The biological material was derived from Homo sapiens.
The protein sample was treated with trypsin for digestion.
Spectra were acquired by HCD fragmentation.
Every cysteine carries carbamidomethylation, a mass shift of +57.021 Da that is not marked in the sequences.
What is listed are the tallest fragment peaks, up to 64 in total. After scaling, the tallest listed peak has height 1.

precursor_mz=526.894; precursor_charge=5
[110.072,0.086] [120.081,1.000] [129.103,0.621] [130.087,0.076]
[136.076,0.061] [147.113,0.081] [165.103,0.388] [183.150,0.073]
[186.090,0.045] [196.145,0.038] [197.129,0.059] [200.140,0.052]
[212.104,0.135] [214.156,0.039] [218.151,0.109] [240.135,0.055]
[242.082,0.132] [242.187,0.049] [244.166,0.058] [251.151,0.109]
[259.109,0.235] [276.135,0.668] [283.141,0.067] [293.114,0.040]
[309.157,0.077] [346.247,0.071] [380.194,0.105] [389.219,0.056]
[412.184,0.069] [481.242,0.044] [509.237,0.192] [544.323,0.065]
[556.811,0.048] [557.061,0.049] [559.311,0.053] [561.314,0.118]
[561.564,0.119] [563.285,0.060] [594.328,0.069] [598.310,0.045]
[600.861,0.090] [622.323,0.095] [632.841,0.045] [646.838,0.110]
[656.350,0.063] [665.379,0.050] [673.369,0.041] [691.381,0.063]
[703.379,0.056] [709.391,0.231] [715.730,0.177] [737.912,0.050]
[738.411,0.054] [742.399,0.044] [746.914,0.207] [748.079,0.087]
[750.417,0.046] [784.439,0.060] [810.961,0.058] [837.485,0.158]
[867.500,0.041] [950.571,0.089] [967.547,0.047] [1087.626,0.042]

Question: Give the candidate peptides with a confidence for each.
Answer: FQIPPNAELKYELHLKSFEKAK
Chance of being right: 0.99

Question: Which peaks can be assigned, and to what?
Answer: 110.072: immonium H | 120.081: immonium F | 129.103: y1-H2O | 130.087: y1-NH3 | 136.076: immonium Y | 147.113: y1 | 200.140: y2-H2O | 212.104: int PN | 218.151: y2 | 242.187: int LK | 251.151: int LH | 259.109: b2-NH3 | 276.135: b2 | 283.141: int PNA | 293.114: int YE | 309.157: int PPN | 346.247: y3 | 380.194: int ELH | 389.219: b3 | 412.184: int PNAE | 509.237: int PPNAE | 544.323: y9++ | 600.861: y10++ | 622.323: int PPNAEL | 665.379: y11++ | 691.381: y6-H2O | 709.391: y6 | 715.730: y18+++ | 737.912: y12-H2O++ | 738.411: y12-H2O++ 13C | 746.914: y12++ | 748.079: y19+++ | 810.961: y13++ | 837.485: y7 | 867.500: y14++ | 950.571: y8 | 967.547: y16++ | 1087.626: y9

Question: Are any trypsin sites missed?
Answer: The number of missed sites is 3: after K10, K16 and K20.

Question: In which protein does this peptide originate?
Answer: Peptidyl-prolyl cis-trans isomerase FKBP4 (FKBP4, Q02790), residues 235 to 256.

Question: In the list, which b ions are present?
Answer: b2 and b3.

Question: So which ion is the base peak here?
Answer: m/z 120.081 is immonium F: the immonium ion of phenylalanine.